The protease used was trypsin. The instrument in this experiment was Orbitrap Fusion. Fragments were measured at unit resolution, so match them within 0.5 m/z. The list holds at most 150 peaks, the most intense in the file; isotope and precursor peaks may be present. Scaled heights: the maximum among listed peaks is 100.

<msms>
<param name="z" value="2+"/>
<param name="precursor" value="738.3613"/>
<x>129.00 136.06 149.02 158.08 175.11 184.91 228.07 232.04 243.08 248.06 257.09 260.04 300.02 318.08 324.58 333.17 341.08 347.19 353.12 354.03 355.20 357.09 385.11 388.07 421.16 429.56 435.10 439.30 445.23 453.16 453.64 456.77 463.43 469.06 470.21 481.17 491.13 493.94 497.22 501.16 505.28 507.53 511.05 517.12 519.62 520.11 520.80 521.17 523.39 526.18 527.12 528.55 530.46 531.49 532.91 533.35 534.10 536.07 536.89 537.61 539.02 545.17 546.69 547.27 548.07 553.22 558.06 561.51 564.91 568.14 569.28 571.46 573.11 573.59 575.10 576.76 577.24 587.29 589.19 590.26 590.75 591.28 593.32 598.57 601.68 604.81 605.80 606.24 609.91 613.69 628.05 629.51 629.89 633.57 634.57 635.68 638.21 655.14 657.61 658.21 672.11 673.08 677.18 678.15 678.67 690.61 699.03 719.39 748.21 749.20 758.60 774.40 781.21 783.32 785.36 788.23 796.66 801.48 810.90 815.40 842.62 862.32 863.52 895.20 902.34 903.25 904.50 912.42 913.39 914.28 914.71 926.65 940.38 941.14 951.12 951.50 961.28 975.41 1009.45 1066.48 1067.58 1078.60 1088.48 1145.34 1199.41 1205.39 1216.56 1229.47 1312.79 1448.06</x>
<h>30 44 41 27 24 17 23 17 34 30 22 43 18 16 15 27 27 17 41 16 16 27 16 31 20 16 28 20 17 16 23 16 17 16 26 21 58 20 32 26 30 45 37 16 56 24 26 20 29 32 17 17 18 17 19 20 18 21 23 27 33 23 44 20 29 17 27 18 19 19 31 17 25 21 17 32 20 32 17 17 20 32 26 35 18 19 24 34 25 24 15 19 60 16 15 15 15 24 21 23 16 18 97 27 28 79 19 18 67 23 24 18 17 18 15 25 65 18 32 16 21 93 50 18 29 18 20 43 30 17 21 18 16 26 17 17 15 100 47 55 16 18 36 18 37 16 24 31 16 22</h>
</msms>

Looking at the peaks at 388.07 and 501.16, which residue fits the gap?
The residue matching the gap of 113.09 is leucine or isoleucine (L/I), residue mass 113.08.

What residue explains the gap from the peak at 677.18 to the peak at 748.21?
The two peaks differ by 71.03; this matches alanine (A), residue mass 71.04.

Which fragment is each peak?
[(248.06, "y2 +TK"), (491.13, "y4 +NE"), (606.24, "y5 +D"), (677.18, "y6 +A"), (748.21, "y7 +A"), (862.32, "y8 +N"), (975.41, "y9 +L"), (1088.48, "y10 +L"), (1216.56, "y11 +Q"), (260.04, "b2 +MQ"), (388.07, "b3 +Q"), (501.16, "b4 +L"), (129.00, "y1-H2O"), (589.19, "y5-NH3"), (232.04, "a2"), (678.15, "y6 isotope"), (749.20, "y7 isotope")]

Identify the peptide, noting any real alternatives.
MQQLLNAADNETK - 99%